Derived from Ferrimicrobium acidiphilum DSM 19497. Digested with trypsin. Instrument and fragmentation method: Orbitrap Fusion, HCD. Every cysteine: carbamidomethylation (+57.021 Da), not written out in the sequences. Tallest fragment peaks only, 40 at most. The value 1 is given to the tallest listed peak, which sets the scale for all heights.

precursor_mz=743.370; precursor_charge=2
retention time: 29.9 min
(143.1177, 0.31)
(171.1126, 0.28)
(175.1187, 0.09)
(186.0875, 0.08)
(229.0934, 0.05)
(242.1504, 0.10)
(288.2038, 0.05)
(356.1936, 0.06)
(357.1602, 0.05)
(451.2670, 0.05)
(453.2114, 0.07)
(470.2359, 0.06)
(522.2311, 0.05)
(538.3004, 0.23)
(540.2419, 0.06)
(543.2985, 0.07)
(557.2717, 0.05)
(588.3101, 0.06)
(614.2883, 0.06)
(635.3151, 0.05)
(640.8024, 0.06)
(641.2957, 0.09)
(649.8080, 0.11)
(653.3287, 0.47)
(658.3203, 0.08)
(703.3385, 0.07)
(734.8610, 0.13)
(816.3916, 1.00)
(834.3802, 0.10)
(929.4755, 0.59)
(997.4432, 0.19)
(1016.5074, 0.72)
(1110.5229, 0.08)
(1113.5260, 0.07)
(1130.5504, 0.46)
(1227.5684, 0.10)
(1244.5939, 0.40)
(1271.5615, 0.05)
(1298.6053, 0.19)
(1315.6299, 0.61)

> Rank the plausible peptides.
AVANNSLYDSYIR (very strong, 99%)

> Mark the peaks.
a2 143.1177 | b2 171.1126 | y1 175.1187 | AN internal 186.0875 | NN internal 229.0934 | b3 242.1504 | y2 288.2038 | b4 356.1936 | y3 451.2670 | b5-NH3 453.2114 | b5 470.2359 | y4 538.3004 | b6-NH3 540.2419 | b6 557.2717 | y10-NH3++ 614.2883 | y5-H2O 635.3151 | y11-NH3++ 649.8080 | y5 653.3287 | y11++ 658.3203 | p-NH3++ 734.8610 | y6 816.3916 | y7 929.4755 | y8 1016.5074 | y9-NH3 1113.5260 | y9 1130.5504 | y10-NH3 1227.5684 | y10 1244.5939 | y11-NH3 1298.6053 | y11 1315.6299